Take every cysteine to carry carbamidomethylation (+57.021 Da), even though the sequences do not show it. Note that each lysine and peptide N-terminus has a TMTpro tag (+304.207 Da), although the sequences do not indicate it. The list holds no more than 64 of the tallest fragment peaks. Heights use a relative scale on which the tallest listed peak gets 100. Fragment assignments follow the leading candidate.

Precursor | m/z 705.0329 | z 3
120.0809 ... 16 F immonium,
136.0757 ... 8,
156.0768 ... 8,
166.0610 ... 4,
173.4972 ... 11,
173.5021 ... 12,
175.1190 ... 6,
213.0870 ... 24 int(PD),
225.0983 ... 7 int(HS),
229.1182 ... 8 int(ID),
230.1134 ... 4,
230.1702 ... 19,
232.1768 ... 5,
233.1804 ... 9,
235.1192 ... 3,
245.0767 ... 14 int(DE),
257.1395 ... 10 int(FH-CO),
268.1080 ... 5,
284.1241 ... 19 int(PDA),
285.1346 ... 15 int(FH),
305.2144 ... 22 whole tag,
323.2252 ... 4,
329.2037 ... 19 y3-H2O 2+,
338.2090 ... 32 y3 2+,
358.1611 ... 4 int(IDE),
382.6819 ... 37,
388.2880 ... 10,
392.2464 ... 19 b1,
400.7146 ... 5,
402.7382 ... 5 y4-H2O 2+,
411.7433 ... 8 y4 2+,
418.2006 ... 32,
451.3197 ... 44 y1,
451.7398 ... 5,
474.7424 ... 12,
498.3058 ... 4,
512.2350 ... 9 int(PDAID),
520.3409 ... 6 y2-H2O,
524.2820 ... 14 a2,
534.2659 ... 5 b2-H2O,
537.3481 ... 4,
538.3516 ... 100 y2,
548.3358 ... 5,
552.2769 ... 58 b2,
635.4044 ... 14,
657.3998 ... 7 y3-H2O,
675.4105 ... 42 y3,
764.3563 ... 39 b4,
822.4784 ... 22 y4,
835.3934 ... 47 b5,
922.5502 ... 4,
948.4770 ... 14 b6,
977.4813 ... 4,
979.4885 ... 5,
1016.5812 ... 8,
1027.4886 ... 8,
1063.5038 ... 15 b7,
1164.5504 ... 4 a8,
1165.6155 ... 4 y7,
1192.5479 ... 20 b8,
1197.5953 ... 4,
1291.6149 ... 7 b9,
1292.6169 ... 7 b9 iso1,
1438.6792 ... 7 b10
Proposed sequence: SCPDAIDEVFHSK
ID confidence: 99%
Mods: only the fixed ones | Calculated mass: 2112.0807 Da | Share of listed intensity explained: 73% | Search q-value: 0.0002 | Observed mass: 2112.077 Da | Residues whose order the peaks leave open: P3-D4

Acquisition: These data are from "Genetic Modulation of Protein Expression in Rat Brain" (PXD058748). Sample source (organism): Rattus norvegicus. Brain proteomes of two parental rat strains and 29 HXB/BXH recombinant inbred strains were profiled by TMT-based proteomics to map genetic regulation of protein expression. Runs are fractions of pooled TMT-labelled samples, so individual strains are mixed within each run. Recorded for this sample: material: whole brain. Enzyme: trypsin. Fragment spectra were generated by HCD and measured on Orbitrap Fusion.